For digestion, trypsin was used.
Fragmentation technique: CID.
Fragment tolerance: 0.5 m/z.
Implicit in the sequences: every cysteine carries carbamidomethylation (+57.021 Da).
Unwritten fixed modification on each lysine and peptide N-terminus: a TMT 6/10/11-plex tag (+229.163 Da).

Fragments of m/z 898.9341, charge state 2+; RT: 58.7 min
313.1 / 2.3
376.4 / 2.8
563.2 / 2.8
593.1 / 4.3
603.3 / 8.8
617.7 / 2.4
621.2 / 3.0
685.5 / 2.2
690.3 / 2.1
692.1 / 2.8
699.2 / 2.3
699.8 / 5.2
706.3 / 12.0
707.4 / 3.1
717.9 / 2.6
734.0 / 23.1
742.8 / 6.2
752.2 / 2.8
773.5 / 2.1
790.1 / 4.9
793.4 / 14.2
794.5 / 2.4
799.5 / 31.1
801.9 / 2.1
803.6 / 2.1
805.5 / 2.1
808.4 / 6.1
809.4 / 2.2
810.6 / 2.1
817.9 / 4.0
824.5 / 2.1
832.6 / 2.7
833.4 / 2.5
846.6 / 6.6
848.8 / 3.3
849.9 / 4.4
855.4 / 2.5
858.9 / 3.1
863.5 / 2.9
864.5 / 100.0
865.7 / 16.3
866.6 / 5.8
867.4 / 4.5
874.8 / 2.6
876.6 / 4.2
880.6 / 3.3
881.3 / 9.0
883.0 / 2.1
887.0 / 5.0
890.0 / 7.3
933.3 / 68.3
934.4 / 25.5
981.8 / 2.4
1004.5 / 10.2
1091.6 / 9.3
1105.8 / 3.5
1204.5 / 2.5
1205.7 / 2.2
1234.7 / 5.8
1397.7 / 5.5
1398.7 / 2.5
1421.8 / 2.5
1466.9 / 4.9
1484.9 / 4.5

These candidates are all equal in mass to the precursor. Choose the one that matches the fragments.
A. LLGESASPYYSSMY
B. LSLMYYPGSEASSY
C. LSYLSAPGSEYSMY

C
b and y ions matched to peaks: 3 for A, 1 for B and 15 for C.

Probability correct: 0.99
Fragment ions:
313.1  y2
563.2  y4
933.3  y8
1004.5  y9
1091.6  y10
1204.5  y11
706.3  b4
793.4  b5
864.5  b6
1105.8  b9
1234.7  b10
1397.7  b11
1484.9  b12
846.6  b6-H2O
1466.9  b12-H2O
890.0  p-H2O^2+
707.4  b4 isotope
794.5  b5 isotope
865.7  b6 isotope
934.4  y8 isotope
1205.7  y11 isotope
1398.7  b11 isotope